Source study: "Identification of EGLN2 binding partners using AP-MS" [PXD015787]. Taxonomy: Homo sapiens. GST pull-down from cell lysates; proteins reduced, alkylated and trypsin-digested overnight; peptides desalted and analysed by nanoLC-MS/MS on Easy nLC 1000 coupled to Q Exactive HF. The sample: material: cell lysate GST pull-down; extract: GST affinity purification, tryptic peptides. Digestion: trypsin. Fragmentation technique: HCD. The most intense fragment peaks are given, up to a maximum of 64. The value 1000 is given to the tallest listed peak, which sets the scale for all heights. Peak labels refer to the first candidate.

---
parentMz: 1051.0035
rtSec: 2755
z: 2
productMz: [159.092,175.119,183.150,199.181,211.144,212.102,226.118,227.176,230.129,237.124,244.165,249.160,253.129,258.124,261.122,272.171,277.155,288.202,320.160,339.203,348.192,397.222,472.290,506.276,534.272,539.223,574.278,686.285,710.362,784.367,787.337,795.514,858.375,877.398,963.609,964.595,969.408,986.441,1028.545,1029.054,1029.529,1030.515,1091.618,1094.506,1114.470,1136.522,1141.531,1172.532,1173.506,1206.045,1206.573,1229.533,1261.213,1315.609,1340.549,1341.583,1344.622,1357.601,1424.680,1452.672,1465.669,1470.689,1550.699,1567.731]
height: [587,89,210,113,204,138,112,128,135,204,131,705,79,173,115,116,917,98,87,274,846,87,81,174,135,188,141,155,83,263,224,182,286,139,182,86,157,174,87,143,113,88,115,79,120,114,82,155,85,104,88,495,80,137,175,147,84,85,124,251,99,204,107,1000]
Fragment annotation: 159.092 (imm(W)) | 183.150 (int PL-CO) | 211.144 (int PL) | 230.129 (int AW-CO) | 249.160 (a2+) | 253.129 (y2+) | 258.124 (int AW) | 277.155 (b2+) | 320.160 (int ATF) | 339.203 (int PLQ) | 348.192 (b3+) | 397.222 (int WPL) | 506.276 (a4+) | 534.272 (b4+) | 539.223 (y6+) | 686.285 (y7+) | 710.362 (int PLQGWQ) | 784.367 (y15++) | 787.337 (y8+) | 858.375 (y9+) | 877.398 (y16++) | 969.408 (y10-NH3+) | 986.441 (y10+) | 1229.533 (y12+) | 1340.549 (y13-NH3+) | 1357.601 (y13+) | 1452.672 (y14-H2O+) | 1470.689 (y14+) | 1550.699 (y15-NH3+) | 1567.731 (y15+)
Best candidate: YIAWPLQGWQATFGGGDHP (near certain, 99%)
Modifications: none
Precursor error: +3.4 ppm
Share of listed intensity explained: 68%
Cleavages seen: 12 of 18
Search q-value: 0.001
Species: Schistosoma japonicum
Observed mass: 2099.992 Da
Peptide ends: one end was not made by the enzyme